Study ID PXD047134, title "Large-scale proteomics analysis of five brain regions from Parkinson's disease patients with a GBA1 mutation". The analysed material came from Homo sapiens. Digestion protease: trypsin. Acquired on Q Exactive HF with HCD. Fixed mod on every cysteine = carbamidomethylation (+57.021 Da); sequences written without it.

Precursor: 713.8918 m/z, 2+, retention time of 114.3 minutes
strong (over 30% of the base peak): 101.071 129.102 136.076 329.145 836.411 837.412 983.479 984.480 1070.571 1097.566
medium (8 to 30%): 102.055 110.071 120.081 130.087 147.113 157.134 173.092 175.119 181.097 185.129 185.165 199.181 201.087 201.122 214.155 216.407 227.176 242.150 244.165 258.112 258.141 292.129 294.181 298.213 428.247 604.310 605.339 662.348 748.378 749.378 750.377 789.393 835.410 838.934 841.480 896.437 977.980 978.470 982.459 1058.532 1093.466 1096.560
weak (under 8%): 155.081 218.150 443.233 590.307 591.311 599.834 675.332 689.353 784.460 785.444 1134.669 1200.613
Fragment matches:
  129.10 y1-H2O
  984.48 y10-NH3
  147.11 y1
  199.18 a2
  227.18 b2
  201.12 y2-NH3
  1058.53 y11
  130.09 y1-NH3
  841.48 y9
  298.21 b3
  258.11 internal ADA
  1200.61 y13
  218.15 y2
  784.46 y8
Putative IDs:
#1 LLAAGCGPGLLADAK (prob. 99%)
Modified residues: only the fixed ones; Precursor mass error: +2.8 ppm; Cleavages seen: 7 of 14; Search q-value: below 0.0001; Protein: Phagosome assembly factor 1 (PHAF1, Q9BSU1); Order not shown by the fragments: G5-C6, P8-D13
Likely co-fragmented peptide: AEQLFSSALCAAR/2 at m/z 712.35, with y1 175.12, b2 201.09, b3 329.15, y5 590.31, y7 748.38, y8 835.41